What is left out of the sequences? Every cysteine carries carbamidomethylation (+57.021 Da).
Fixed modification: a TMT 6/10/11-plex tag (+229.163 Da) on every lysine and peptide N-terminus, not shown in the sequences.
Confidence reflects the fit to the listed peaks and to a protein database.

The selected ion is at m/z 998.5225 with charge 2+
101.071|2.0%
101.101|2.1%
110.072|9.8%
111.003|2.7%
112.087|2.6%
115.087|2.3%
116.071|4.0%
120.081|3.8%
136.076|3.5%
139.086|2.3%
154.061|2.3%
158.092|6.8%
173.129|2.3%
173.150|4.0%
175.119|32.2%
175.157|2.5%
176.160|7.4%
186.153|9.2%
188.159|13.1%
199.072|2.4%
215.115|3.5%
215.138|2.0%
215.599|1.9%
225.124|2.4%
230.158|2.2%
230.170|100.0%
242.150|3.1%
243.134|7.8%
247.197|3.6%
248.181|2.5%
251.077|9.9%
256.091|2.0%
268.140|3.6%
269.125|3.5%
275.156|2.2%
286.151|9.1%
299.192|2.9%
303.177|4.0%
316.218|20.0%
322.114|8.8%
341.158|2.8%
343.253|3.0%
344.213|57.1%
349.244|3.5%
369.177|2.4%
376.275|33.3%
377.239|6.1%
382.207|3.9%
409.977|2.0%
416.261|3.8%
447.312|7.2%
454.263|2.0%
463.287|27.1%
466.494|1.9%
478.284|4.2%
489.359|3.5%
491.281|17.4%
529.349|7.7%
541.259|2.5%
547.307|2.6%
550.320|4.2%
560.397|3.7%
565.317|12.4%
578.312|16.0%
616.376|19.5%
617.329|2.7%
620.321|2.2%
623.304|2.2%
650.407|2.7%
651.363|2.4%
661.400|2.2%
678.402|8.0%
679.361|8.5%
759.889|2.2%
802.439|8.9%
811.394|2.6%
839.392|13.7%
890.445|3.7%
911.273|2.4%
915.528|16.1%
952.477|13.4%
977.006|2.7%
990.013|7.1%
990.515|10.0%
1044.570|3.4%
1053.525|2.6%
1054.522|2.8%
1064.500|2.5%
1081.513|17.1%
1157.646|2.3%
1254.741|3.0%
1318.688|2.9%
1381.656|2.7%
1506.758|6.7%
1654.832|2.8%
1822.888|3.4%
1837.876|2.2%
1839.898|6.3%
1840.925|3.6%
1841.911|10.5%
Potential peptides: {"NFSTCLELGESLLQR": 0.99}
Molecular formula: C83[13C]4H143N22[15N]O28S; Calculated mass: 1995.0298 Da; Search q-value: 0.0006; Observed mass: 1995.030 Da; Residues whose order the peaks leave open: G9-E10
Fragment matches:
175.119: y1
303.177: y2
416.261: y3
529.349: y4
616.376: y5
802.439: y7
915.528: y8
1044.570: y9
1157.646: y10
344.213: b1
491.281: b2
578.312: b3
679.361: b4
839.392: b5
952.477: b6
1081.513: b7
158.092: y1-NH3
286.151: y2-NH3
1064.500: b7-NH3
316.218: a1
463.287: a2
550.320: a3
651.363: a4
811.394: a5
1053.525: a7
990.013: parent-NH3(2+)
215.138: internal LE-CO
225.124: internal LE-H2O
242.150: internal LQ
243.134: internal LE
101.071: imm. Q
112.087: imm. R-NH3
120.081: imm. F
230.170: whole tag
990.515: parent-NH3(2+)+i
1054.522: a7+i

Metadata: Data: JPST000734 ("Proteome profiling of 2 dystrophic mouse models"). The sample was taken from Mus musculus. The sample: strain: C57BL/6 background; material: tibialis anterior muscle; health: mixed: healthy and Duchenne muscular dystrophy models; multiplexed genotypes: wild type, mdx, mdx52 (3 mice each); fraction: IEF fraction 53. Protein digestion was performed with trypsin. The peptide ions were fragmented by HCD; the mass spectrometer was Q Exactive.